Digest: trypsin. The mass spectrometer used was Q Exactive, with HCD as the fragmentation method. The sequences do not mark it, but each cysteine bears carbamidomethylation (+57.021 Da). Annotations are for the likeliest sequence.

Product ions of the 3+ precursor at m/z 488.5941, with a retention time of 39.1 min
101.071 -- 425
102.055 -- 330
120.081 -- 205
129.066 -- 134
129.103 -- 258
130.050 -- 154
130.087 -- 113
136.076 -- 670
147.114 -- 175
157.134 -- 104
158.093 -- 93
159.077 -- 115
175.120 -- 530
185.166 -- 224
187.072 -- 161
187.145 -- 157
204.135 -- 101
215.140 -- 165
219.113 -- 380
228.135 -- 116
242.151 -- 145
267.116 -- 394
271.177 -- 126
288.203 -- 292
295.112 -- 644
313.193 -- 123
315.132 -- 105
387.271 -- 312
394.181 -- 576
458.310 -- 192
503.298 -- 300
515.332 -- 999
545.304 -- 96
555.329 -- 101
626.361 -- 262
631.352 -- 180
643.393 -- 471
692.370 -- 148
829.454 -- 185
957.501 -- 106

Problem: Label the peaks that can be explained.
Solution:
515.332  y5
136.076  immonium Y
295.112  b2
394.181  b3
175.120  y1
643.393  y6
101.071  immonium Q
267.116  a2
102.055  immonium E
387.271  y3
288.203  y2
626.361  y6-NH3
458.310  y4
829.454  y8
187.072  internal GE
242.151  internal IQ
129.066  internal GA
271.177  y2-NH3
228.135  internal GAV
159.077  internal GE-CO
315.132  internal QGE
158.093  y1-NH3

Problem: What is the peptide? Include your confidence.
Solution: YMVIQGEQGAVIR, probability 0.99